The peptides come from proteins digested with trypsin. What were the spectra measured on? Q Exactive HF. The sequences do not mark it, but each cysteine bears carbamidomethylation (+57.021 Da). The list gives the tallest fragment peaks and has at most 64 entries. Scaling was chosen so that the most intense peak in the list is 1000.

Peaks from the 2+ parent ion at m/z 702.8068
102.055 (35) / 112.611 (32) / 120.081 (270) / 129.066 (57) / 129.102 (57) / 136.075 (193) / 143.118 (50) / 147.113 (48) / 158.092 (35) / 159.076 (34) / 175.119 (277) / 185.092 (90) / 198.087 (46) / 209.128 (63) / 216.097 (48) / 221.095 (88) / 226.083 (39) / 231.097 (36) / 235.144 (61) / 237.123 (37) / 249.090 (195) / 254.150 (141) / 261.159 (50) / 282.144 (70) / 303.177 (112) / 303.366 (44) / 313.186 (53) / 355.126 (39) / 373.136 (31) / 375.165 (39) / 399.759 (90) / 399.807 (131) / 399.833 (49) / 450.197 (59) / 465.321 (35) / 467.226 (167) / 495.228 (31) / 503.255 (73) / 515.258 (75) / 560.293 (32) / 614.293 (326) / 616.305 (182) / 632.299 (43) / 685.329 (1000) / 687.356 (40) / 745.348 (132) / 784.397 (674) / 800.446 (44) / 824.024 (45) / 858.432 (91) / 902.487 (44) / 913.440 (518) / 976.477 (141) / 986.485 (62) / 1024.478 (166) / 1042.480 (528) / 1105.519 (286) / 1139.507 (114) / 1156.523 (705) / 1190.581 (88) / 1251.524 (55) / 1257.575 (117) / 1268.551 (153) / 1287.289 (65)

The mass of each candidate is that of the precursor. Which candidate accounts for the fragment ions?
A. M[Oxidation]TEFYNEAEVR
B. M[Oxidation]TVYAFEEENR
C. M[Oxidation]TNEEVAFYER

M[Oxidation]TNEEVAFYER, listed as C. The b and y ions that match come to 4 for A, 4 for B and 10 for C.

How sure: confident, 99%
Peaks accounted for: {"175.119": "y1", "467.226": "y3", "614.293": "y4", "685.329": "y5", "784.397": "y6", "913.440": "y7", "1042.480": "y8", "1156.523": "y9", "1257.575": "y10", "249.090": "b2", "158.092": "y1-NH3", "450.197": "y3-NH3", "1024.478": "y8-H2O", "1139.507": "y9-NH3", "185.092": "b2-CH4SO", "221.095": "a2", "198.087": "int(TN-H2O)", "216.097": "int(TN)", "355.126": "int(NEE-H2O)", "373.136": "int(NEE)", "102.055": "immonium E", "120.081": "immonium F", "136.075": "immonium Y"}